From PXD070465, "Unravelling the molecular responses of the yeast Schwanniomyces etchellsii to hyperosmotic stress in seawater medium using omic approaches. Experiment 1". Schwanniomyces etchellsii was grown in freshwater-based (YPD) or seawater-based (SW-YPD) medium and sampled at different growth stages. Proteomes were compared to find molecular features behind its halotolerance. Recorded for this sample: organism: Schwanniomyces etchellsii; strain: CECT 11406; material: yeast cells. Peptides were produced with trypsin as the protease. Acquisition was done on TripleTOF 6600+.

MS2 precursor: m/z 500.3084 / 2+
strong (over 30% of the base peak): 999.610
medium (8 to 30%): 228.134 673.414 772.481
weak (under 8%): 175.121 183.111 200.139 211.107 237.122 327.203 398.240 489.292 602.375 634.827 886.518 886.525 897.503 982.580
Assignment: LNVALWKR
Probability: 99%
Precursor mass error: -0.3 ppm | Intensity explained: 93% | Bond coverage: 6 of 7 | Order not shown by the fragments: W6-K7
Assignments:
y1	175.121
a2	200.139
b2-NH3	211.107
b2	228.134
b3	327.203
b4	398.240
y3	489.292
y4	602.375
y5	673.414
y6	772.481
y7	886.525
precursor	999.610